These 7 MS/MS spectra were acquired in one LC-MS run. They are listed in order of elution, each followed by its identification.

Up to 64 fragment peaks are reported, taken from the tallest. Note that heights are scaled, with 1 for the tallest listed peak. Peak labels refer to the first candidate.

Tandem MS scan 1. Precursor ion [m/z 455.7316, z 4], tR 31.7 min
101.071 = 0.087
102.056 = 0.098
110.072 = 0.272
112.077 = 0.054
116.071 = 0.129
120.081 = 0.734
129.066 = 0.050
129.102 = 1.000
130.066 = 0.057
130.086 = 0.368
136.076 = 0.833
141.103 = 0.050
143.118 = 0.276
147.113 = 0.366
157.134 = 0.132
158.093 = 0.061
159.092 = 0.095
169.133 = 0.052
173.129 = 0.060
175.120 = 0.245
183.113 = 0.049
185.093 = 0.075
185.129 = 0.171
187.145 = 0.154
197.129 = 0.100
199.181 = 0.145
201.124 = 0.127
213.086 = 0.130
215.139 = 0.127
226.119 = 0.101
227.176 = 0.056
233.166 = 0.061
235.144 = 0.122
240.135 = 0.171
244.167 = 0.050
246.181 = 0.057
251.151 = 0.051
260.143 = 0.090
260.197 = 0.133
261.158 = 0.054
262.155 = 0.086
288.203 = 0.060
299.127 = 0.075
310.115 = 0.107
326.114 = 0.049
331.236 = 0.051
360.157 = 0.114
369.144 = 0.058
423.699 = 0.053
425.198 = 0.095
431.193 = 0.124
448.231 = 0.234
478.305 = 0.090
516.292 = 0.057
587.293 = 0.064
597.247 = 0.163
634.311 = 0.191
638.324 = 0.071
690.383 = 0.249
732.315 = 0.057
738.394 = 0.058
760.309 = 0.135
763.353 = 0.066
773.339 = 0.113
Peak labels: y_1 +K 147.11, y_2 +L 260.20, y_3 +A 331.24, y_4 +F 478.31, y_6 +PD 690.38, b_3 +(+43.01)-MIH 425.20, b_5 +GD 597.25, b_5²⁺ 299.13, b_6 +Y 760.31, y_1-H2O 129.10, y_1-NH3 130.09, a_2 260.14, a_6 732.32, internal HGD 310.12, internal PDF 360.16, internal PDFA 431.19, immonium E 102.06, immonium H 110.07, immonium F 120.08, immonium Y 136.08
Rank 1: (+43.01)-MIHGDYIEKPDFALK
Assignment confidence: 99%
Modifications: carbamylation on the N-terminus
Error: -0.1 ppm
Share of listed intensity explained: 54%
Observed mass: 1818.897 Da

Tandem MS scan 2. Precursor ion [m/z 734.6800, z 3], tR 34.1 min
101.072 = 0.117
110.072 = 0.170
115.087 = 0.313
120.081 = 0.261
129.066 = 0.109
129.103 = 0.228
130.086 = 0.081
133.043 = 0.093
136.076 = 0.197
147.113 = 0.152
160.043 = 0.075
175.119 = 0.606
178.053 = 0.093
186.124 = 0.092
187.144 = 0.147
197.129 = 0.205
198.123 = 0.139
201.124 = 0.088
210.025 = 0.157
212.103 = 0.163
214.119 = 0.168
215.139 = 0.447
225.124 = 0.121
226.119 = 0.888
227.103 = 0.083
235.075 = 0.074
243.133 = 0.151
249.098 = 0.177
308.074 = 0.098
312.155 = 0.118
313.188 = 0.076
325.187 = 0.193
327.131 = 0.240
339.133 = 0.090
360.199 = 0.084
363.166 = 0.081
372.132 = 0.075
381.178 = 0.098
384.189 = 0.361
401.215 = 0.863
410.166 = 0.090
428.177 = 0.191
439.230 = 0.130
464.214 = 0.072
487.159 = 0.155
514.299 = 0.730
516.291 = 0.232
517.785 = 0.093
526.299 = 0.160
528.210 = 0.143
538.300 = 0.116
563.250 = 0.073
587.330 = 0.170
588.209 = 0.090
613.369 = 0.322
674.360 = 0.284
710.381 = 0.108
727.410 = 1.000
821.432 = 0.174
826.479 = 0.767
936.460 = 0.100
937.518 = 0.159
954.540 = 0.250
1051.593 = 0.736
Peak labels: y_1 +R 175.12, y_3 +PE 401.22, y_4 +L 514.30, y_5 +V 613.37, y_6 +N 727.41, y_7 +V 826.48, y_8 +Q 954.54, y_9 +P 1051.59, y_9²⁺ 526.30, b_2 +EL 243.13, y_3-NH3 384.19, y_6-NH3 710.38, y_8-NH3 937.52, y_9-NH3²⁺ 517.79, b_2-H2O 225.12, b_3-H2O 312.16, a_2 215.14, internal VN-CO 186.12, internal PQ-CO 198.12, internal LS 201.12, internal PN 212.10, internal VN 214.12, internal PQ 226.12, internal PE 227.10, internal SM(+15.99) 235.08, internal M(+15.99)C(+57.02) 308.07, internal VNV 313.19, internal PQV 325.19, internal PND 327.13, internal C(+57.02)PN 372.13, internal PNDT 428.18, internal PQVN 439.23, internal C(+57.02)PND 487.16, internal PQVNV 538.30, immonium Q 101.07, immonium C(cam) 133.04
Rank 1: ELSSM(+15.99)C(+57.02)PNDTPQVNVLPER
Assignment confidence: 99%
Modifications: oxidation on M5 and carbamidomethylation on C6
Error: +4.0 ppm
Share of listed intensity explained: 71%
Observed mass: 2201.018 Da

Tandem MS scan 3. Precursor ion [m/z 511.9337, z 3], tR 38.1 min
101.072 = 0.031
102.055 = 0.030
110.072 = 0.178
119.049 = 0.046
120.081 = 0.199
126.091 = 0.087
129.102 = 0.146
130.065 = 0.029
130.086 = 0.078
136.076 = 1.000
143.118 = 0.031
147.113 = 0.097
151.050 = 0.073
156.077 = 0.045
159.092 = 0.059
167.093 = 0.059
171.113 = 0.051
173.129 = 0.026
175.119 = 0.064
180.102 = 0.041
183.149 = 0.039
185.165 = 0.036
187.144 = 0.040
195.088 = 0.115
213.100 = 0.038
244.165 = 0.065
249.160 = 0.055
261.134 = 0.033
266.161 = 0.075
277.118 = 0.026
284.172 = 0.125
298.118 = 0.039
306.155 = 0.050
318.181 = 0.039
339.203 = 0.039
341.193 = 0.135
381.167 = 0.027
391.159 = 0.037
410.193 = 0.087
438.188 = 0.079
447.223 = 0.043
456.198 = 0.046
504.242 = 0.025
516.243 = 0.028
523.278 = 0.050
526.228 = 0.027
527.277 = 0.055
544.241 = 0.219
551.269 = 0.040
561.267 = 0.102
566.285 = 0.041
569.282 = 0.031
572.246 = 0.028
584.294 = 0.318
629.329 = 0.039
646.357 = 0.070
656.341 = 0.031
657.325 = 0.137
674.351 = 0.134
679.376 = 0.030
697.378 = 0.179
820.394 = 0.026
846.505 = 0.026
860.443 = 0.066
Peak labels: y_1 +K 147.11, y_2 +H 284.17, y_3 +G 341.19, y_4 +W 527.28, y_5 +G 584.29, y_6 +I 697.38, y_7 +Y 860.44, b_1 +(+42.01)-K 171.11, b_2 +F 318.18, b_3 +E 447.22, b_4 +N 561.27, b_5 +I 674.35, y_1-H2O 129.10, y_1-NH3 130.09, y_2-H2O 266.16, b_4-NH3 544.24, b_5-H2O 656.34, b_5-NH3 657.33, b_6-NH3 820.39, a_1 143.12, a_5 646.36, internal GH-CO 167.09, internal GH 195.09, internal FE 277.12, internal WGH 381.17, internal FEN 391.16, internal GWGH 438.19, internal FENI 504.24, immonium E 102.06, immonium H 110.07, immonium F 120.08, immonium Y 136.08, immonium W 159.09
Rank 1: (+42.01)-KFENIYIGWGHK
Assignment confidence: 99%
Modifications: acetylation on the N-terminus
Error: +1.1 ppm
Share of listed intensity explained: 75%
Observed mass: 1532.779 Da

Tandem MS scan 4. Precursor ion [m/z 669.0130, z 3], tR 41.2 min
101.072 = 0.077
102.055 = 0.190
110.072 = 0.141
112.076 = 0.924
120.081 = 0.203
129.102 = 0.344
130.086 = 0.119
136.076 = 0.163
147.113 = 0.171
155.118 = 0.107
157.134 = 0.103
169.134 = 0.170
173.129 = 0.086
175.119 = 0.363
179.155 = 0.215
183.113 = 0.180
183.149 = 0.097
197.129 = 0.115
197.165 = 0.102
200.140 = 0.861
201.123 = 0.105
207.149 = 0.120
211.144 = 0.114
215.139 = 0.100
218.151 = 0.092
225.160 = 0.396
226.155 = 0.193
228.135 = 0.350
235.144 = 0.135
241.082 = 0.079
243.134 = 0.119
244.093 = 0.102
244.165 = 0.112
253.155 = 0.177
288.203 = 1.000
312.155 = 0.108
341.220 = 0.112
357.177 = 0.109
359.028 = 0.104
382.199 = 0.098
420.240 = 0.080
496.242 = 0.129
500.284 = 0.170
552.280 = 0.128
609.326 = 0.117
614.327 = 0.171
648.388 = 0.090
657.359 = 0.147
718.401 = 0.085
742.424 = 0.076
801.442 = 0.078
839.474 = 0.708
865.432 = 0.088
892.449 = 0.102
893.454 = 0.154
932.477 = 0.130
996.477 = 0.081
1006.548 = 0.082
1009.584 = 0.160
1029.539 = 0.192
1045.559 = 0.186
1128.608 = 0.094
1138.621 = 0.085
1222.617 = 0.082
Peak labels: y_1 +R 175.12, y_2 +L 288.20, y_4 +PD 500.28, y_5 +N 614.33, y_6 +K 742.42, y_7 +P 839.47, y_7²⁺ 420.24, y_9 +GL 1009.58, y_10 +E 1138.62, b_2 +(+42.01)-PL 253.16, b_3 +E 382.20, b_4 +N 496.24, b_5 +L 609.33, b_2-H2O 235.14, a_1 112.08, a_2 225.16, internal LP-CO 183.15, internal LP 211.14, internal LE-CO 215.14, internal PK 226.16, internal LE 243.13, internal EN 244.09, internal LEN 357.18, internal PKNPD 552.28, immonium E 102.06
Rank 1: (+42.01)-PLENLEEEGLPKNPDLR
Assignment confidence: 99%
Modifications: acetylation on the N-terminus
Error: +0.4 ppm
Share of listed intensity explained: 50%
Observed mass: 2004.017 Da
Likely co-fragmented peptide: NILMM(+15.99)TVELEK/2 at m/z 668.85, with y_1 147.11, b_2 228.14, b_3 341.22, y_6 718.40, y_7 865.43, y_8 996.48

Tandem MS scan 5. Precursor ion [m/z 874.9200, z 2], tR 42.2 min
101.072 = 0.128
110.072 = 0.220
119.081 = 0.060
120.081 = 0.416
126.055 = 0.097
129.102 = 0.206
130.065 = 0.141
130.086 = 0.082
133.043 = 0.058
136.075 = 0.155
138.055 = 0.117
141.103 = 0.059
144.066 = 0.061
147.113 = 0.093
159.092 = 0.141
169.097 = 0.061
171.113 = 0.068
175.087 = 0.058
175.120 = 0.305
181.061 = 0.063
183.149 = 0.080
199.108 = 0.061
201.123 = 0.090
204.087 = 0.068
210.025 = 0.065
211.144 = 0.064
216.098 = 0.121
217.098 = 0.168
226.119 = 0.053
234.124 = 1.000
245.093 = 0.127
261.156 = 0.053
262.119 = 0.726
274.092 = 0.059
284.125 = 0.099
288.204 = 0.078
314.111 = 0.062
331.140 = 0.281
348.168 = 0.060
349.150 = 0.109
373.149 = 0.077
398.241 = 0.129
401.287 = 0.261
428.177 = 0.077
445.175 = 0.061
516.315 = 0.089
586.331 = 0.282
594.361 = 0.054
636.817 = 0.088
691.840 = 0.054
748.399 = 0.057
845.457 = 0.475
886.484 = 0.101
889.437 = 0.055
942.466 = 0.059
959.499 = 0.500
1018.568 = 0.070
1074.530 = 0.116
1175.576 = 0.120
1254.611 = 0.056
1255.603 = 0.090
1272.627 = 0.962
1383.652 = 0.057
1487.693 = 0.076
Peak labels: y_1 +R 175.12, y_2 +L 288.20, y_3 +L 401.29, y_4 +D 516.32, y_6 +TM 748.40, y_7 +P 845.46, y_8 +N 959.50, y_9 +D 1074.53, y_10 +T 1175.58, y_11 +P 1272.63, y_11²⁺ 636.82, b_2 +NF 262.12, b_3 +S 349.15, y_8-NH3 942.47, y_11-H2O 1254.61, y_11-NH3 1255.60, y_12-NH3 1383.65, y_12-H2O²⁺ 691.84, b_2-NH3 245.09, b_3-H2O 331.14, a_2 234.12, internal PT-CO 171.11, internal PT 199.11, internal SQ 216.10, internal QP 226.12, internal PTDN 428.18, internal PTMD 445.18, immonium Q 101.07, immonium F 120.08
Rank 1: NFSQPTDNPTMDLLR
Assignment confidence: 99%
Modifications: none
Error: +3.2 ppm
Share of listed intensity explained: 66%
Observed mass: 1747.825 Da

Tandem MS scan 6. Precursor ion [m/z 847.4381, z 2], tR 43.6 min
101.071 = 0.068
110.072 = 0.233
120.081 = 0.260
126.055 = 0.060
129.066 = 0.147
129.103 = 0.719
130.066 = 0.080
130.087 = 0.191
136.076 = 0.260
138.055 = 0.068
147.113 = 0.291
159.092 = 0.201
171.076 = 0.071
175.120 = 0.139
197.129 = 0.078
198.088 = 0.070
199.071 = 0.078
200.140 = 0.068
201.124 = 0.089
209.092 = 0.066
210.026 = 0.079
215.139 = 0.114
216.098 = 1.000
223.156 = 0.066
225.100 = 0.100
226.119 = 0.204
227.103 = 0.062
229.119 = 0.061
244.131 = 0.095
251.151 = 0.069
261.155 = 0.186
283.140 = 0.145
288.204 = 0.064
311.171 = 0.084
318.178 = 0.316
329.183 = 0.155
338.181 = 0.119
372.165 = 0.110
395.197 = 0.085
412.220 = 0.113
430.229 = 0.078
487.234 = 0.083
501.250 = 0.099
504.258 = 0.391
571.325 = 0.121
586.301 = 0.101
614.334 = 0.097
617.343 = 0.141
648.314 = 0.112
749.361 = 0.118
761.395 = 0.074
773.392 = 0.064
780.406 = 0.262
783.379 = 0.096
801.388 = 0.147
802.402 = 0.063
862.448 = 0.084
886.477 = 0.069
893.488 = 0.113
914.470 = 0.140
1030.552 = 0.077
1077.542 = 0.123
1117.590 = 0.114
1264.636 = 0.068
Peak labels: y_1 +K 147.11, y_2 +N 261.16, y_3 +G 318.18, y_4 +W 504.26, y_5 +I 617.34, y_6 +Y 780.41, y_7 +I 893.49, y_8 +H 1030.55, y_9 +S 1117.59, y_10 +F 1264.64, b_2 +TN 216.10, b_3 +L 329.18, b_4 +T 430.23, b_7 +FSH 801.39, b_8 +I 914.47, b_9 +Y 1077.54, y_1-H2O 129.10, y_1-NH3 130.09, y_2-NH3 244.13, y_4-NH3 487.23, b_2-H2O 198.09, b_2-NH3 199.07, b_3-H2O 311.17, b_4-H2O 412.22, b_7-H2O 783.38, a_7 773.39, a_8 886.48, internal LT-H2O 197.13, internal LT 215.14, internal HI-CO 223.16, internal SH 225.10, internal HI 251.15, internal SHI 338.18, internal FSH 372.17, internal SHIY 501.25, immonium H 110.07, immonium F 120.08, immonium Y 136.08, immonium W 159.09
Rank 1: TNLTFSHIYIWGNK
Assignment confidence: 99%
Modifications: none
Error: -0.4 ppm
Share of listed intensity explained: 75%
Observed mass: 1692.862 Da

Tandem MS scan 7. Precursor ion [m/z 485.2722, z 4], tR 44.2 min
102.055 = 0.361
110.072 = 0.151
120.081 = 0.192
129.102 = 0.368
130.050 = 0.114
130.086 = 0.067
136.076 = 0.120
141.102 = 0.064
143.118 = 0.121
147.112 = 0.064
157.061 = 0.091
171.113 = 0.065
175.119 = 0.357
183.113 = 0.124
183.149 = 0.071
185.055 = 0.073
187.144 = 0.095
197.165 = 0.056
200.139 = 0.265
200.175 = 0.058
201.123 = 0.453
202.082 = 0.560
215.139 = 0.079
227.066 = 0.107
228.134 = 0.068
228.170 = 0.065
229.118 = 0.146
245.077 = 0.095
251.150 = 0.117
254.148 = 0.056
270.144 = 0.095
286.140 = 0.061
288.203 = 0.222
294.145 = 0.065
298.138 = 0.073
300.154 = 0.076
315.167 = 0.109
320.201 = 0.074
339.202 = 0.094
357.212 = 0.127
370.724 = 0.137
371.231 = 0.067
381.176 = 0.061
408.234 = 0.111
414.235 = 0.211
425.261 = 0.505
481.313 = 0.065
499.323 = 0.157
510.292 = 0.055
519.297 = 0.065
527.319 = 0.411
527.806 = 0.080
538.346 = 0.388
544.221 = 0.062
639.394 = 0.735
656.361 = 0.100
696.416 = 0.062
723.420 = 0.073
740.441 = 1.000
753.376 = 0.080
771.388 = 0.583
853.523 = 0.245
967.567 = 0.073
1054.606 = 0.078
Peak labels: y_1 +R 175.12, y_2 +L 288.20, y_3 +H 425.26, y_4 +L 538.35, y_5 +T 639.39, y_5²⁺ 320.20, y_6 +T 740.44, y_6²⁺ 370.72, y_7 +L 853.52, y_8 +N 967.57, y_9 +S 1054.61, y_9²⁺ 527.81, b_2 +KV 228.17, b_3 +E 357.21, b_4 +G 414.24, b_5 +L 527.32, b_6 +E 656.36, b_7 +D 771.39, y_3-NH3 408.23, y_6-NH3 723.42, b_3-H2O 339.20, b_5-NH3 510.29, b_7-H2O 753.38, a_2 200.18, a_5 499.32, internal GL-CO 143.12, internal GL 171.11, internal LS-H2O 183.11, internal LT-CO 187.14, internal NL-CO 200.14, internal LS 201.12, internal SN 202.08, internal LT 215.14, internal ED-H2O 227.07, internal NL 228.13, internal VE 229.12, internal ED 245.08, internal LH 251.15, internal VEG 286.14, internal EGL 300.15, internal LSN 315.17, immonium E 102.06, immonium H 110.07
Rank 1: KVEGLEDLSNLTTLHLR
Assignment confidence: 99%
Modifications: none
Error: +0.8 ppm
Share of listed intensity explained: 82%
Observed mass: 1937.060 Da

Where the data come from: The sample material stems from Homo sapiens. Proteolysis was carried out with trypsin. How were the ions fragmented? By HCD.